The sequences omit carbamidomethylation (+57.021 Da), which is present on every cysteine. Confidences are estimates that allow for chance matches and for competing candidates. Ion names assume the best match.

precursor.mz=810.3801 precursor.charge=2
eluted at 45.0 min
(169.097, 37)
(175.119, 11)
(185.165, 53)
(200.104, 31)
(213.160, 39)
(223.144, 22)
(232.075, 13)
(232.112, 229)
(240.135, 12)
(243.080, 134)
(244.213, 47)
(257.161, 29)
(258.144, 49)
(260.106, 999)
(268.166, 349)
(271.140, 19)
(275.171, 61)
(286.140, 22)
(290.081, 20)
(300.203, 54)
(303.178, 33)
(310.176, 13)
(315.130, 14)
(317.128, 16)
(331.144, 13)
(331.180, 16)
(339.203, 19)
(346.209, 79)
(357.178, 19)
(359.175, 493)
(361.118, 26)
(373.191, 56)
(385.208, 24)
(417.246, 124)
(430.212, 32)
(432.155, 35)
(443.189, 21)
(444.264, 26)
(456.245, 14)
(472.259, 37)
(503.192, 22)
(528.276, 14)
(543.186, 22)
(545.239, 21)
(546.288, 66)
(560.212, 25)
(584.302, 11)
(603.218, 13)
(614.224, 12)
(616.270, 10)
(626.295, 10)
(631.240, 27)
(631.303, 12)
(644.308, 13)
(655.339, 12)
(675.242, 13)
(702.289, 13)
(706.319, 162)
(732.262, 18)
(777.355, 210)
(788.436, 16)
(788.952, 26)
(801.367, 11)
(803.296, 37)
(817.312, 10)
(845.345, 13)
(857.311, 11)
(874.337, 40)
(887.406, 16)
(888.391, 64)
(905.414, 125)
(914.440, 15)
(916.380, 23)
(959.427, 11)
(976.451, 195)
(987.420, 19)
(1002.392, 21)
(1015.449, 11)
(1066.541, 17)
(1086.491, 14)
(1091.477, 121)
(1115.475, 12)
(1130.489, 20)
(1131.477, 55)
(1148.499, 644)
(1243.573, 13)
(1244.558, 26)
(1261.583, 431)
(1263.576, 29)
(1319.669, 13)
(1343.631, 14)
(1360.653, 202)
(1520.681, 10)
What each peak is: y_2+ +QK 275.171, y_3+ +A 346.209, y_4+ +A 417.246, y_5+ +E 546.288, y_6+ +C 706.319, y_7+ +A 777.355, y_8+ +Q 905.414, y_9+ +A 976.451, y_10+ +D 1091.477, y_11+ +G 1148.499, y_12+ +L 1261.583, y_13+ +V 1360.653, y_14+ +C 1520.681, b_2+ +VC 260.106, b_3+ +V 359.175, b_4+ +L 472.259, b_6+ +GD 644.308, b_9+ +AQA 914.440, y_2-H2O+ 257.161, y_2-NH3+ 258.144, y_5-H2O+ 528.276, y_8-H2O+ 887.406, y_8-NH3+ 888.391, y_9-NH3+ 959.427, y_11-H2O+ 1130.489, y_11-NH3+ 1131.477, y_12-H2O+ 1243.573, y_12-NH3+ 1244.558, y_13-NH3+ 1343.631, b_6-H2O+ 626.295, a_2+ 232.112, a_3+ 331.180, a_4+ 444.264, p-H2O++ 801.367, int(VL-CO) 185.165, int(AQ) 200.104, int(VL) 213.160, int(AC) 232.075, int(AQA) 271.140, int(LGD) 286.140, int(CE) 290.081, int(DAQ) 315.130, int(LGDA) 357.178, int(ACE) 361.118, int(CVL) 373.191, int(VLGD) 385.208, int(CVLG) 430.212, int(ACEA) 432.155
Putative peptide: VCVLGDAQACEAAQK (very high)
Mods: only the fixed ones; Molecular formula: C65H110N20O24S2; Calculated monoisotopic mass: 1618.7443 Da; Share of listed intensity explained: 79%; Bond coverage: 13 of 14; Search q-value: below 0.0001; Taxon: Entamoeba histolytica; Neutral mass: 1618.746 Da; Stretches of unproven order: Q14-K15

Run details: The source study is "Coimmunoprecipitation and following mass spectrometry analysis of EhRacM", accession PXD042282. The sample was prepared from Entamoeba histolytica HM-1:IMSS. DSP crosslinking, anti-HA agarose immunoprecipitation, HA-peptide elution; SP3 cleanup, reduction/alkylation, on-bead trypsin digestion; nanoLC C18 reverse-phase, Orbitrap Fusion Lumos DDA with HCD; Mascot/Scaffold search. Conditions of this sample: strain: HM-1:IMSS; material: trophozoites; genotype: HA-EhRacM overexpression; treatment: DSP crosslinking; medium: BIS medium; extract: anti-HA co-immunoprecipitation eluate. Proteins were digested with trypsin. Instrument for these spectra: Orbitrap Fusion Lumos.